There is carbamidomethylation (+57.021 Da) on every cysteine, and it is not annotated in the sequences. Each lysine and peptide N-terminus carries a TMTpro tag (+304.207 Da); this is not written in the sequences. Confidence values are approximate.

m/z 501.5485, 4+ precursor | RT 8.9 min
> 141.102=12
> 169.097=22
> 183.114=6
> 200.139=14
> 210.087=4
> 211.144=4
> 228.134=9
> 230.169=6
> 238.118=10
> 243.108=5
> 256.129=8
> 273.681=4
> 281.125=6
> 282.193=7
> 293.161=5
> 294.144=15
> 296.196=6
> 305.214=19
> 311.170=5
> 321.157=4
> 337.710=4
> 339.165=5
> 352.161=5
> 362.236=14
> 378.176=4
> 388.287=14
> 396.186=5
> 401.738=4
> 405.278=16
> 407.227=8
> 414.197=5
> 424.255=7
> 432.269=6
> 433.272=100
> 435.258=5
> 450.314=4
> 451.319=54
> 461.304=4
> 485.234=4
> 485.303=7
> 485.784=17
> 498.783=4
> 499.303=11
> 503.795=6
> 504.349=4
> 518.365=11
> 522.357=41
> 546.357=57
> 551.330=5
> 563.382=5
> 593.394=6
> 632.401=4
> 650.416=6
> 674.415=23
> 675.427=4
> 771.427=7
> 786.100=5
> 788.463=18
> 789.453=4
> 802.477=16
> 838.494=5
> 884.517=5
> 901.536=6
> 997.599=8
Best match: unknown
Neutral mass: 2002.165 Da

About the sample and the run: organism=Homo sapiens. Recorded for this sample: run type: fraction series; material: spinal cord tissue; extract: high-pH reversed-phase peptide fraction; fraction: 24. Enzyme: trypsin. The fragmentation method was HCD, and the measurements were made on Orbitrap Astral.